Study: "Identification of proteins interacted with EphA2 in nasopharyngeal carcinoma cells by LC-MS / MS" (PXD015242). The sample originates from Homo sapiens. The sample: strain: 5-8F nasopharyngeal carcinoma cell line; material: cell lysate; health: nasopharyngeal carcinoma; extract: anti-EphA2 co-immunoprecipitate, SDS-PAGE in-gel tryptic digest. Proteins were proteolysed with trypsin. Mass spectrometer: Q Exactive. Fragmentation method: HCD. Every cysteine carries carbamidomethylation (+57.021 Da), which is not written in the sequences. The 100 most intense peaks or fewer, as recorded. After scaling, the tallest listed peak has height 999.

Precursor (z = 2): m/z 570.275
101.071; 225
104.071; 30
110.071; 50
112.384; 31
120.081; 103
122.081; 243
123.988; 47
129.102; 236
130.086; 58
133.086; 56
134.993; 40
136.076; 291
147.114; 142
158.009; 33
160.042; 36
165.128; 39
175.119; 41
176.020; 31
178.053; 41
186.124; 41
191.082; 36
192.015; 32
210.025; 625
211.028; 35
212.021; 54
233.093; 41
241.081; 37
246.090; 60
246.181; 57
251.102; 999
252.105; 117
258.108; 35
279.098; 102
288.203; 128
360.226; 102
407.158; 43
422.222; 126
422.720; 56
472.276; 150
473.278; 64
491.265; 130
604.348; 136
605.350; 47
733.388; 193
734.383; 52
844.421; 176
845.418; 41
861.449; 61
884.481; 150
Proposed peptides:
1. DYQELMNVK: high, 99%
Theoretical neutral mass: 1138.5329 Da
Explained intensity: 60%
Cleavages seen: 7 of 8
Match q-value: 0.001
Observed mass: 1138.535 Da
Order not shown by the fragments: D1-Y2
Matched peaks: 101.071: imm Q, 129.102: y1-H2O, 130.086: y1-NH3, 136.076: imm Y, 147.114: y1, 246.090: int. MN, 246.181: y2, 251.102: a2, 252.105: a2 isotope, 258.108: int. QE, 279.098: b2, 360.226: y3, 407.158: b3, 422.222: y7-H2O++, 422.720: y7-H2O++ isotope, 491.265: y4, 604.348: y5, 605.350: y5 isotope, 733.388: y6, 844.421: y7-NH3, 845.418: y7-NH3 isotope, 861.449: y7